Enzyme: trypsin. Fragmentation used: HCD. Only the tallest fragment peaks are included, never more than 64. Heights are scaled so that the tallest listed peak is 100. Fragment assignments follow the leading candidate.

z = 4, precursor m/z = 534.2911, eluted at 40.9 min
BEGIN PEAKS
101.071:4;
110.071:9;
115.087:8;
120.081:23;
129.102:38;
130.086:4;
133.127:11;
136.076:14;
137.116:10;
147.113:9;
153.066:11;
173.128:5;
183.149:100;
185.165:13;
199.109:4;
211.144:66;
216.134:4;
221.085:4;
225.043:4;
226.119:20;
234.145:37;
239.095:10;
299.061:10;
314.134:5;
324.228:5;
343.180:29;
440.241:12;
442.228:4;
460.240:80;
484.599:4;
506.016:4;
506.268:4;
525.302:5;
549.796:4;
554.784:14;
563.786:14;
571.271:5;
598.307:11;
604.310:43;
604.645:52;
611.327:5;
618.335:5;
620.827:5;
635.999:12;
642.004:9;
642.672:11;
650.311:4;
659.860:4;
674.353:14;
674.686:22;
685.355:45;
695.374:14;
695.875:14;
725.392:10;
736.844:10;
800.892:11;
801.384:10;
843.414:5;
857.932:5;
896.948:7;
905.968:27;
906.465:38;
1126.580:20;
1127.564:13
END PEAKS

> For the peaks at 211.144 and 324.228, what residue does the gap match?
Measured gap 113.084 versus residue mass 113.084: a match to leucine or isoleucine (L/I).

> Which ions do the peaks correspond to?
147.113 -> y(1) +K, 234.145 -> y(2) +S, 460.240 -> y(4) +PE, 685.355 -> y(6) +PQ, 343.180 -> y(6)++, 843.414 -> y(8) +GT, 736.844 -> y(14)++, 800.892 -> y(15)++ +K, 905.968 -> y(17)++ +PL, 604.310 -> y(17)+++, 642.004 -> y(18)+++ +L, 674.353 -> y(19)+++ +P, 506.016 -> y(19)++++, 211.144 -> b(2) +LP, 324.228 -> b(3) +L, 725.392 -> b(14)++, 129.102 -> y(1)-H2O, 130.086 -> y(1)-NH3, 216.134 -> y(2)-H2O, 442.228 -> y(4)-H2O, 571.271 -> y(5)-NH3, 896.948 -> y(17)-H2O++, 183.149 -> a(2), 199.109 -> int TP, 226.119 -> int PQ, 314.134 -> int PES, 525.302 -> int PLKAD, 101.071 -> immonium Q, 506.268 -> y(19)++++ M+1, 604.645 -> y(17)+++ M+1, 674.686 -> y(19)+++ M+1, 906.465 -> y(17)++ M+1

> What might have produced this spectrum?
LPLPLKADGKEEGTPQPESK - 99%